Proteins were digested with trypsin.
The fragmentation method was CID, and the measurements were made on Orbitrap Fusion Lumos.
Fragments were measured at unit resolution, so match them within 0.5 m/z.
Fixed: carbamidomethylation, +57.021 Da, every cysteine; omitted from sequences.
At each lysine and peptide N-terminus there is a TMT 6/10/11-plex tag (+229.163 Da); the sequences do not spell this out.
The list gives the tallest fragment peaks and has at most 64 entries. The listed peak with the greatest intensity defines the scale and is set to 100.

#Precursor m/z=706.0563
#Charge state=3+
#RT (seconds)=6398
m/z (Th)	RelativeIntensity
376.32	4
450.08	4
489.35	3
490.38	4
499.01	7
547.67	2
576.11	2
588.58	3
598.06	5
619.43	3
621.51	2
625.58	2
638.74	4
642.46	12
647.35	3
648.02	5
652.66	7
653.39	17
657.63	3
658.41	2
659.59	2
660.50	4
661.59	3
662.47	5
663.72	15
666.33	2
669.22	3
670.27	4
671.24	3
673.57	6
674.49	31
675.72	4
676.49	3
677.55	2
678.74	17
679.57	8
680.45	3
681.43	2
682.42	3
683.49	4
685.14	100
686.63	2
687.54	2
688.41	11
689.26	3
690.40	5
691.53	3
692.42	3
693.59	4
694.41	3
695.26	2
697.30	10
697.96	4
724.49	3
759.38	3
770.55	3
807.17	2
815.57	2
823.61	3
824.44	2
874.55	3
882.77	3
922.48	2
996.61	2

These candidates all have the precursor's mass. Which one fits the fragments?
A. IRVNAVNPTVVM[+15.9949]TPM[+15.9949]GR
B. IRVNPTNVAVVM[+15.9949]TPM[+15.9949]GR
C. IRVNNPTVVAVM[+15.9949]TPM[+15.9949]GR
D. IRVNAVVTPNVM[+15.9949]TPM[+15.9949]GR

IRVNAVNPTVVM[+15.9949]TPM[+15.9949]GR, option A.

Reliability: 95%
Fragment ions: 922.48 [y8], 996.61 [b7], 697.30 [b11 2+], 688.41 [b11-NH3 2+ or b11-H2O 2+]